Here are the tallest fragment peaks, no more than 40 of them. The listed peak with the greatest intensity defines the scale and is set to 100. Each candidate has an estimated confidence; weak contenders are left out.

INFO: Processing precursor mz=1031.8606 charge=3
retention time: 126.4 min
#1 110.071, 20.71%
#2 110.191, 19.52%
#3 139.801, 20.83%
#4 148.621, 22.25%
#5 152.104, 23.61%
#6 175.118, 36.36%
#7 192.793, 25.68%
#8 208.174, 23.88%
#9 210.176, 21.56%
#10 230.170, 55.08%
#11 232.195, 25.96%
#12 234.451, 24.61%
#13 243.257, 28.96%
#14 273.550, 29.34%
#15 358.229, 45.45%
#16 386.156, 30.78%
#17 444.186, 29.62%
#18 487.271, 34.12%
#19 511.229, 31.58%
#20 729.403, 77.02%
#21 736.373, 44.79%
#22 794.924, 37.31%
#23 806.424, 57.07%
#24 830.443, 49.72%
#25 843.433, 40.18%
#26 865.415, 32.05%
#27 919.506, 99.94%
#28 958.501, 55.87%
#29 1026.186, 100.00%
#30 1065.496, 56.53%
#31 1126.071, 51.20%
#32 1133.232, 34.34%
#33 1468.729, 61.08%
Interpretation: [+229.1629]-QLQEDK[+229.1629]EQMAQQLAEETQGFQR
Estimated probability: 90%
Mods: a TMT 6/10/11-plex tag on the N-terminus and a TMT 6/10/11-plex tag on K6
Chemical formula: C125[13C]8H215N35[15N]2O45S
Monoisotopic mass: 3092.5603 Da
Mass error: -0.1 ppm
Matched intensity: 51%
Protein's organism: Felis catus
Neutral mass: 3092.560 Da
Order not fixed by the main ion series: L2-D5, K6-Q8, A14-E15, T17-Q21
Interpreted peaks:
#1 110.071, 20.71% = n/a
#2 110.191, 19.52% = n/a
#3 139.801, 20.83% = n/a
#4 148.621, 22.25% = n/a
#5 152.104, 23.61% = n/a
#6 175.118, 36.36% = y1
#7 192.793, 25.68% = n/a
#8 208.174, 23.88% = n/a
#9 210.176, 21.56% = n/a
#10 230.170, 55.08% = tag ion
#11 232.195, 25.96% = n/a
#12 234.451, 24.61% = n/a
#13 243.257, 28.96% = n/a
#14 273.550, 29.34% = n/a
#15 358.229, 45.45% = b1
#16 386.156, 30.78% = n/a
#17 444.186, 29.62% = n/a
#18 487.271, 34.12% = n/a
#19 511.229, 31.58% = n/a
#20 729.403, 77.02% = b8++
#21 736.373, 44.79% = y6
#22 794.924, 37.31% = b9++
#23 806.424, 57.07% = n/a
#24 830.443, 49.72% = b10++
#25 843.433, 40.18% = b5
#26 865.415, 32.05% = y7
#27 919.506, 99.94% = n/a
#28 958.501, 55.87% = b12++
#29 1026.186, 100.00% = precursor-NH3+++
#30 1065.496, 56.53% = y9
#31 1126.071, 51.20% = y17++
#32 1133.232, 34.34% = n/a
#33 1468.729, 61.08% = n/a

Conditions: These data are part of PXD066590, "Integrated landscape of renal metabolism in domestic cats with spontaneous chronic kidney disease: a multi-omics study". Taxon: Felis catus. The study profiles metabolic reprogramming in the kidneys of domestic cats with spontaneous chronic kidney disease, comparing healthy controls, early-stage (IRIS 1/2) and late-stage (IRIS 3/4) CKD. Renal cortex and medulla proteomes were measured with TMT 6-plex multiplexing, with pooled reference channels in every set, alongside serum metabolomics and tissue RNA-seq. The sample: material: kidney medulla. Peptides were generated by digestion with trypsin. The instrument was Orbitrap Fusion Lumos.